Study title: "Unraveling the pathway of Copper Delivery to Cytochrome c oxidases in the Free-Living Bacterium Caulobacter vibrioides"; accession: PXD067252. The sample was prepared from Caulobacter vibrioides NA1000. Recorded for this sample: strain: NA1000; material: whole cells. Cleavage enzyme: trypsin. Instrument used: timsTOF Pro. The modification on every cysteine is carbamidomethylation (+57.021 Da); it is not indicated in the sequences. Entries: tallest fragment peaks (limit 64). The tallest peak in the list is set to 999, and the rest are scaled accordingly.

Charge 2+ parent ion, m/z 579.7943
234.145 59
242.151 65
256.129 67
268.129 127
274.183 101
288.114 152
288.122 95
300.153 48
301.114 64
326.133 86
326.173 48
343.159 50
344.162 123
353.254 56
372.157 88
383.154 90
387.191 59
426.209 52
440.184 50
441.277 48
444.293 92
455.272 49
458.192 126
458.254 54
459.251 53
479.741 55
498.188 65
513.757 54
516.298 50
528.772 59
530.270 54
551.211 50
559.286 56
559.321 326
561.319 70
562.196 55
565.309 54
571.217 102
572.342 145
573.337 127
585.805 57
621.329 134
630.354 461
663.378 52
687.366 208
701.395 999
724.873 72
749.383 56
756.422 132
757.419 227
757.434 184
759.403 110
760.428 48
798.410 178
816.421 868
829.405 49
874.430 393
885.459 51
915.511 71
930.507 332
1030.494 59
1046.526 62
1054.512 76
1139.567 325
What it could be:
1. NDLDAADAVVR (prob. 99%)
Molecular formula: C47H79N15O19
Precursor error: +5.5 ppm
Intensity explained: 41%
Backbone bonds with an ion: 6 of 10
Order taken from the database: N1-L3, A8-V9, V10-R11
Annotated peaks: 274.18 [y2], 444.29 [y4], 559.32 [y5], 630.35 [y6], 701.40 [y7], 816.42 [y8], 343.16 [b3], 458.19 [b4], 798.41 [y8-H2O], 513.76 [y10-H2O²⁺], 326.13 [b3-NH3], 440.18 [b4-H2O], 300.15 [internal LDA]